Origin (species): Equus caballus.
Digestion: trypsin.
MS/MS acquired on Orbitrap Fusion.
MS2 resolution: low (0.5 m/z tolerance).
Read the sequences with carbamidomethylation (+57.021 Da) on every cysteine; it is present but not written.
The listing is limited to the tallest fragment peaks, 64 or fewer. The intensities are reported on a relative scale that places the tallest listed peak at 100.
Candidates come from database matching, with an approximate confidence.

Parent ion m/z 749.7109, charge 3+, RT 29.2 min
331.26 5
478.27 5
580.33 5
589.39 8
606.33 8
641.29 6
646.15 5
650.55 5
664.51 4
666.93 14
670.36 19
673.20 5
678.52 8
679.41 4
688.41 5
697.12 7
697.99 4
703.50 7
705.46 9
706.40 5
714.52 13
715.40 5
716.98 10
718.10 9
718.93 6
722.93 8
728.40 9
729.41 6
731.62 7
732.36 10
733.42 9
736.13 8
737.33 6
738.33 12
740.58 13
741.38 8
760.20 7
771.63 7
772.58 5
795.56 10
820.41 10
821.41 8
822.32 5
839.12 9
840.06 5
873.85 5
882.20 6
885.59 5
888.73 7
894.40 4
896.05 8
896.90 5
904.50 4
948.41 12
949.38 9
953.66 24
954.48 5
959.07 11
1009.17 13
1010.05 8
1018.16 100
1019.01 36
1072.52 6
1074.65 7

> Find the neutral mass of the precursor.
2246.111 Da, the result of (m/z minus 1.00728) times 3.

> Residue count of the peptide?
It has 20 residues.

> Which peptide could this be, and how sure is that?
  VLEDNSALDKTLQDVQM(+15.99)PSK	0.99

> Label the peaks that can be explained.
331.26 (y3), 478.27 (y4), 606.33 (y5), 650.55 (b12(2+)), 688.41 (y6-NH3), 703.50 (y12(2+)), 705.46 (y6), 706.40 (y6 isotope), 714.52 (b13(2+)), 716.98 (y19(3+)), 795.56 (y14(2+)), 820.41 (y7), 839.12 (y15(2+)), 885.59 (b16(2+)), 896.05 (y16(2+)), 948.41 (y8), 949.38 (y8 isotope), 953.66 (y17(2+)), 959.07 (b17(2+)), 1009.17 (y18-H2O(2+)), 1018.16 (y18(2+)), 1074.65 (y19(2+))

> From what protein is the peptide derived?
Dipeptidyl peptidase 4 (DPP4, A0A3Q2I3I7), residues 509 to 528; number of other genes with the same peptide: 1.